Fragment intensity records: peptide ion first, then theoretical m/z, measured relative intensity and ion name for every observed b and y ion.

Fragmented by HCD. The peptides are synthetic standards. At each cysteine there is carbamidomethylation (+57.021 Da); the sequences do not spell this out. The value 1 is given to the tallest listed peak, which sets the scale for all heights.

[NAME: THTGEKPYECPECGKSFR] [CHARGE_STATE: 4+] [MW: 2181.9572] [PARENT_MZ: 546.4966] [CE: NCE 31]
peak_mz | I(rel) | ion
:-: | :-: | :-:
175.119 | 0.110 | y1
239.114 | 1.000 | b2
269.161 | 0.020 | y4 2+
297.672 | 0.050 | y5 2+
322.187 | 0.050 | y2
327.492 | 0.020 | y8 3+
340.162 | 0.110 | b3
376.190 | 0.020 | b7 2+
377.687 | 0.270 | y6 2+
397.183 | 0.030 | b4
409.219 | 0.300 | y3
442.208 | 0.020 | y7 2+
457.722 | 0.020 | b8 2+
490.735 | 0.380 | y8 2+
510.555 | 0.370 | y12 3+
526.226 | 0.120 | b5
537.314 | 0.070 | y4
553.254 | 0.150 | y13 3+
570.750 | 0.260 | y9 2+
594.336 | 0.300 | y5
602.259 | 0.140 | b10 2+
615.275 | 0.150 | y15 3+
635.271 | 0.220 | y10 2+
648.957 | 0.860 | y16 3+
654.321 | 0.100 | b6
670.289 | 0.020 | b17 3+
694.644 | 0.020 | y17 3+
715.306 | 0.070 | b12 2+
716.803 | 0.190 | y11 2+
754.366 | 0.300 | y6
765.329 | 0.660 | y12 2+
829.377 | 0.070 | y13 2+
883.409 | 0.060 | y7
922.409 | 0.020 | y15 2+
980.462 | 0.300 | y8
1140.492 | 0.050 | y9
1269.535 | 0.020 | y10

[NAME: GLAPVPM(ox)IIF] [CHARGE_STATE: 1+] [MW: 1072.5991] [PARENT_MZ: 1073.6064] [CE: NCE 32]
peak_mz | I(rel) | ion
:-: | :-: | :-:
171.113 | 0.060 | b2
242.150 | 0.110 | b3
279.170 | 0.030 | y2
339.203 | 0.180 | b4
392.254 | 0.030 | y3
438.271 | 0.080 | b5
535.324 | 0.040 | b6
539.290 | 0.040 | y4
636.343 | 1.000 | y5
682.359 | 0.030 | b7
735.411 | 0.020 | y6
795.443 | 0.040 | b8
832.464 | 0.060 | y7
903.501 | 0.020 | y8

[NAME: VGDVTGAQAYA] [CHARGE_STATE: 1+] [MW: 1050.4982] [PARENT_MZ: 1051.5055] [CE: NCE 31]
peak_mz | I(rel) | ion
:-: | :-: | :-:
157.097 | 0.040 | b2
253.118 | 0.230 | y2
272.124 | 1.000 | b3
324.155 | 0.070 | y3
371.193 | 0.230 | b4
452.214 | 0.130 | y4
472.240 | 0.340 | b5
529.262 | 0.190 | b6
600.299 | 0.570 | b7
681.320 | 0.050 | y7
728.357 | 0.450 | b8
799.394 | 0.470 | b9
962.458 | 0.070 | b10

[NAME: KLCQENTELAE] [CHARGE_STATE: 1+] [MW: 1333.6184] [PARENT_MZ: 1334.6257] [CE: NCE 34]
peak_mz | I(rel) | ion
:-: | :-: | :-:
148.060 | 0.030 | y1
219.098 | 0.040 | y2
242.186 | 0.050 | b2
332.182 | 0.020 | y3
530.276 | 0.270 | b4
659.318 | 0.750 | b5
773.361 | 0.680 | b6
874.409 | 0.440 | b7
1003.451 | 1.000 | b8
1116.535 | 0.840 | b9
1187.573 | 0.600 | b10

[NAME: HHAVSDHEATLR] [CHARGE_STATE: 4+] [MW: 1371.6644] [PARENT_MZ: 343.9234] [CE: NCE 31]
peak_mz | I(rel) | ion
:-: | :-: | :-:
138.066 | 0.140 | b2 2+
173.585 | 0.040 | b3 2+
175.119 | 0.330 | y1
223.119 | 0.050 | b4 2+
262.121 | 0.050 | b7 3+
266.635 | 0.030 | b5 2+
275.125 | 1.000 | b2
288.203 | 0.150 | y2
324.148 | 0.070 | b6 2+
346.162 | 0.410 | b3
363.698 | 0.460 | y6 2+
389.251 | 0.330 | y3
392.678 | 0.100 | b7 2+
421.212 | 0.180 | y7 2+
445.231 | 0.060 | b4
460.288 | 0.610 | y4
464.728 | 0.320 | y8 2+
514.262 | 0.030 | y9 2+
589.330 | 0.720 | y5
647.290 | 0.100 | b6
726.389 | 0.120 | y6
841.416 | 0.030 | y7